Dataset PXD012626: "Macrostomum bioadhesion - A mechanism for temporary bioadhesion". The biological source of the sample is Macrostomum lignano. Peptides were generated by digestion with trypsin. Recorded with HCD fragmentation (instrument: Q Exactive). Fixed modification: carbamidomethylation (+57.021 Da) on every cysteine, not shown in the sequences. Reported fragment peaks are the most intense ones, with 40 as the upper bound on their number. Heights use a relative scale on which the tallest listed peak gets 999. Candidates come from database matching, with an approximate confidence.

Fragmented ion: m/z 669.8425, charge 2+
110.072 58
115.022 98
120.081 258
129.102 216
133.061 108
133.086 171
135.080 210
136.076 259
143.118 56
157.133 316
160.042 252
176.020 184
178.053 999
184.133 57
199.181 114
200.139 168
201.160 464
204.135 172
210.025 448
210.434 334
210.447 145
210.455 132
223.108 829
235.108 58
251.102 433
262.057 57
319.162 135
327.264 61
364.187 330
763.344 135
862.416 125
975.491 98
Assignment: SYLLVDLTDN(+0.98)GK - very strong, 99%
Theoretical neutral mass: 1337.6715 Da
Precursor mass error: -0.8 ppm
Share of listed intensity explained: 37%
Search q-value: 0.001
Source protein: VWFD domain-containing protein (BOX15_Mlig026350g1, A0A267GUZ7)
Protein's organism: Macrostomum lignano
Precursor neutral mass: 1337.670 Da
Assigned peaks: 129.102 y1-H2O, 136.076 Imm-Y, 204.135 y2, 223.108 a2, 251.102 b2, 319.162 y3, 364.187 b3, 763.344 y7, 862.416 y8, 975.491 y9